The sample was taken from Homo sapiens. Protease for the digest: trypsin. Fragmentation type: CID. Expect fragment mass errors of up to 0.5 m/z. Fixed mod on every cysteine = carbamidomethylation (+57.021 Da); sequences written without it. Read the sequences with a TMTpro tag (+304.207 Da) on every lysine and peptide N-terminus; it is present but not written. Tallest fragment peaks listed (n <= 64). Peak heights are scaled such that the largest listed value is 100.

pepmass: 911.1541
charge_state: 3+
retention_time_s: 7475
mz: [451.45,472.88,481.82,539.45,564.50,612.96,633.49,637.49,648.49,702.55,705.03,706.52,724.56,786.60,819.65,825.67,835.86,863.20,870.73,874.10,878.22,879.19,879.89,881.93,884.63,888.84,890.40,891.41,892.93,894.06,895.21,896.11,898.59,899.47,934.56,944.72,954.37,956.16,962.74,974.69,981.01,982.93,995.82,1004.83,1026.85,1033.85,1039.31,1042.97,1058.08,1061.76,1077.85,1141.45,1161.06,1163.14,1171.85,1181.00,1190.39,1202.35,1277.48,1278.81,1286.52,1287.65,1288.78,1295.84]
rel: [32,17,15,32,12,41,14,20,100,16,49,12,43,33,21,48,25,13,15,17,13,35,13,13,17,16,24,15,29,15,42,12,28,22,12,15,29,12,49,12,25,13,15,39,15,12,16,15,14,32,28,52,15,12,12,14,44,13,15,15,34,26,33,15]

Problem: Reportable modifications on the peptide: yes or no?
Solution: No.

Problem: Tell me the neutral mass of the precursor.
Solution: Take the m/z, subtract 1.00728, multiply what remains by 3, and you get 2730.440 Da.

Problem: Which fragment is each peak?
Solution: y1 (451.45), y3 (637.49), b9^2+ (648.49), b10^2+ (705.03), y4-H2O (706.52), y4 (724.56), b11^2+ (786.60), b5 (819.65), y5 (825.67), y13^2+ (892.93), y6-H2O (944.72), b14^2+ (954.37), y6 (962.74), b15-H2O^2+ (995.82), b15^2+ (1004.83), b16-H2O^2+ (1039.31), y7 (1061.76), b18^2+ (1141.45), b9 (1295.84)

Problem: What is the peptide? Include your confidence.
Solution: IENSAEEFALYVVHTSGEK
Conf.: 0.99

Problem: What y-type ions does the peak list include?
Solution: y1, y3, y4, y5, y6, y7 and y13.

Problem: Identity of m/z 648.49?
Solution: Assignment for m/z 648.49: b9^2+, i.e. the first 9 residues (IENSAEEFA), charge 2+.

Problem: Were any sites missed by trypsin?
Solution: It has none.

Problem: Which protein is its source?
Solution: Ras association domain-containing protein 2 (RASSF2, P50749), residues 214 to 232.